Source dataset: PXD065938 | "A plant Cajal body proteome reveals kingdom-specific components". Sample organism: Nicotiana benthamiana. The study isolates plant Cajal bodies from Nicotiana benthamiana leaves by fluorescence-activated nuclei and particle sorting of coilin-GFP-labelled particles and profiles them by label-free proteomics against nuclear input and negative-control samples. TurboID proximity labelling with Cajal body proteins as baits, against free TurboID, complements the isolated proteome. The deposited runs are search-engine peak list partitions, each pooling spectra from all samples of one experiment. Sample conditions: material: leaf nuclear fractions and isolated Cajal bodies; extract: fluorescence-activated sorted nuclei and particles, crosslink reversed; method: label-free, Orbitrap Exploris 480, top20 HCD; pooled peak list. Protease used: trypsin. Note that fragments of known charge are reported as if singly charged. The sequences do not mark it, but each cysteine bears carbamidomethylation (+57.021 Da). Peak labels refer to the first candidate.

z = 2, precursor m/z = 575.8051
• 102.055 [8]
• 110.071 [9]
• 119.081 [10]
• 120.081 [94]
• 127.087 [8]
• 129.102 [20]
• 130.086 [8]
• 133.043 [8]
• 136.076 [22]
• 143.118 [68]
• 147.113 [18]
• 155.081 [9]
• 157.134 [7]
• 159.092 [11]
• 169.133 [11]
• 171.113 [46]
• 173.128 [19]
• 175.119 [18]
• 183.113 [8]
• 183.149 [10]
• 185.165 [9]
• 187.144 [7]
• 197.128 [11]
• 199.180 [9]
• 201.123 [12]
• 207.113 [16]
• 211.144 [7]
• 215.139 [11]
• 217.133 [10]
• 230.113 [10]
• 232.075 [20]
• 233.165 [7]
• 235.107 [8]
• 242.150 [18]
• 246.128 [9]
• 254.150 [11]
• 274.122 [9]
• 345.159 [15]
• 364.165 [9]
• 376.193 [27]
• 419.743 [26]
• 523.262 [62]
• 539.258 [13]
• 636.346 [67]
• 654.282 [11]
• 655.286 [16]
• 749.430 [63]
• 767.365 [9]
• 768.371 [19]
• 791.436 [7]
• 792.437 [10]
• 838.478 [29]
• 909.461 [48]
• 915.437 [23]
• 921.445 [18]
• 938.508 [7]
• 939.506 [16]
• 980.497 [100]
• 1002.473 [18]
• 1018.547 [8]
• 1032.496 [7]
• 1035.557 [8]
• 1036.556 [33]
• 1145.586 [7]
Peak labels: 175.12: y1 +R, 376.19: y4 +GGS, 523.26: y5 +F, 636.35: y6 +L, 749.43: y7 +L, 909.46: y8 +C, 980.50: y9 +A, 171.11: b2 +AV, 242.15: b3 +A, 143.12: a2, 232.08: AC internal, 246.13: CL-28 internal, 274.12: CL internal, 345.16: ACL internal, 120.08: immonium F, 133.04: immonium C(cam)
Leading candidate: AVACLLFGGSR (confident)
Molecular formula: C50H83N15O14S | Calculated monoisotopic mass: 1149.5965 Da | Explained intensity: 53% | Cleavages seen: 7 of 10 | Observed mass: 1149.596 Da